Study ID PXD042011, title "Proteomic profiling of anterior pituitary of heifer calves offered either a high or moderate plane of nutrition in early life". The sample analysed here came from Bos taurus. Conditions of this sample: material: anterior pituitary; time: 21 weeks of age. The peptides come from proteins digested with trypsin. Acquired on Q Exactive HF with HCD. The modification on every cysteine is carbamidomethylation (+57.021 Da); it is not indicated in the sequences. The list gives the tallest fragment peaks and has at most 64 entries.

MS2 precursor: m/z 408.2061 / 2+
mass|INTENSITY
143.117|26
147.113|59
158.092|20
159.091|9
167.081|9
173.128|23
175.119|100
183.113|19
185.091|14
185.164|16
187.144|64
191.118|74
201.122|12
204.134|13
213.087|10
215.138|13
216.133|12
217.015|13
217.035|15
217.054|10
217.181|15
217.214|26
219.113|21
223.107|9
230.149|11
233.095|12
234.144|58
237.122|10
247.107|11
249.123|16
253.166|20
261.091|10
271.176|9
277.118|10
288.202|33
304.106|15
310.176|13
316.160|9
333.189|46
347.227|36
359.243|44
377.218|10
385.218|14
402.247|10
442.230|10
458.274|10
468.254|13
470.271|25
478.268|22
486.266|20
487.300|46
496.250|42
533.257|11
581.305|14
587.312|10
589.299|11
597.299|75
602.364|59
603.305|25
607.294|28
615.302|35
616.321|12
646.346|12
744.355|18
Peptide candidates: {"AFTYGTR": "near certain"}
Precursor mass error: +0.4 ppm
Share of listed intensity explained: 26%
Cleavages seen: 4 of 6
Species: Bos taurus
Measured neutral mass: 814.398 Da
Order not shown by the fragments: A1-F2, G5-T6
Marked peaks:
y1-NH3 158.092
y1 175.119
a2 191.118
b2 219.113
y3-NH3 316.160
y3 333.189
y4 496.250
y5 597.299